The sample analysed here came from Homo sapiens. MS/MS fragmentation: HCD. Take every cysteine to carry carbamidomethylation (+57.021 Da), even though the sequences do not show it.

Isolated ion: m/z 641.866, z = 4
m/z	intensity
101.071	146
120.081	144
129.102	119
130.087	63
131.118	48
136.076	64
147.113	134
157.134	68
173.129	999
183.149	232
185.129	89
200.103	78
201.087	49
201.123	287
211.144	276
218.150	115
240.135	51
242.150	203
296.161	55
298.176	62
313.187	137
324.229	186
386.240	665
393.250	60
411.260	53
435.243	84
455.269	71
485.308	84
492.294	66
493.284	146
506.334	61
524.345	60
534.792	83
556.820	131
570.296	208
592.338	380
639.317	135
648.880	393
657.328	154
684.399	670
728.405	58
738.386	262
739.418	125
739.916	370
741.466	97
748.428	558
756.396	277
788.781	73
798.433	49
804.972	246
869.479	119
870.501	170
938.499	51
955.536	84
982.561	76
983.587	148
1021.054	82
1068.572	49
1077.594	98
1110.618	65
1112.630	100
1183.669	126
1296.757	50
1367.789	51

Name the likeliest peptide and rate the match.
SLPLLMDSVIQALAELEQKVPAAK
Match confidence: 0.99

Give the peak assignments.
101.071 imm(Q)
129.102 y1-H2O
130.087 y1-NH3
147.113 y1
157.134 internal AL-CO
173.129 a2
183.149 internal LP-CO
185.129 internal AL
200.103 internal QA
201.087 internal AE
201.123 b2
211.144 internal LP
218.150 y2
240.135 internal PAA
242.150 internal IQ
298.176 b3
313.187 internal IQA
324.229 internal LPL
386.240 y4
393.250 b4-H2O
411.260 b4
455.269 internal PLLM
485.308 y5
492.294 y9++
506.334 b5-H2O
524.345 b5
556.820 y10++
570.296 internal PLLMD
592.338 y11++
648.880 y12++
657.328 internal PLLMDS
684.399 y13++
739.418 y14-H2O++
739.916 y14-NH3++
741.466 y7
748.428 y14++
788.781 y22+++
804.972 y15++
870.501 y8
938.499 b9-H2O
955.536 y18++
983.587 y9
1021.054 y19++
1077.594 y20++
1112.630 y10
1183.669 y11
1296.757 y12
1367.789 y13

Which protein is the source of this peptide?
N-acetylmuramoyl-L-alanine amidase (PGLYRP2, Q96PD5), residues 22 to 45.